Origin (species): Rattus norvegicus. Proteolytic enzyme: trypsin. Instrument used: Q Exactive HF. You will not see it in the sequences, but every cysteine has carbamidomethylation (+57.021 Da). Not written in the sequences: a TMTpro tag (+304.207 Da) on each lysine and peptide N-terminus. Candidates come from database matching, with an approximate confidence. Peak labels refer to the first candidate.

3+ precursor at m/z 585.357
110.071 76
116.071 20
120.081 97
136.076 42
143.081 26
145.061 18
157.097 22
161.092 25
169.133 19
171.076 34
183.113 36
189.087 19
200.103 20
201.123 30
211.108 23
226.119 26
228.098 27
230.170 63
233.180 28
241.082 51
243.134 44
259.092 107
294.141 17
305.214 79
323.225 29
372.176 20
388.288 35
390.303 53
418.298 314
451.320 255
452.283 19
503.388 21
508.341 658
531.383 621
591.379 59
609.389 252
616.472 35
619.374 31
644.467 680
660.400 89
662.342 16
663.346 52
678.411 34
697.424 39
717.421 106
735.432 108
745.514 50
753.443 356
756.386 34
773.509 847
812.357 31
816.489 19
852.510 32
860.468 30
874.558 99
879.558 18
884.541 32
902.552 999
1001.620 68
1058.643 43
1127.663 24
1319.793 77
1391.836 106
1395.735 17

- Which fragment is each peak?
  145.06 internal GS
157.10 internal VG
161.09 internal ST-28
171.08 internal ST-18
189.09 internal ST
241.08 internal EE-18
243.13 internal LE
259.09 internal EE
305.21 cleaved tag
372.18 internal LEE
390.30 a1
418.30 b1
451.32 y1
503.39 a2
508.34 y2
531.38 b2
591.38 y3-18
609.39 y3
616.47 a3
644.47 b3
678.41 y4-18
735.43 y5-18
745.51 a4
753.44 y5
773.51 b4
852.51 y6
874.56 a5
884.54 b5-18
902.55 b5
1001.62 b6
1058.64 b7
1127.66 b8-18

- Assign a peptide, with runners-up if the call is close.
    LLLEEVGSTGK - 0.99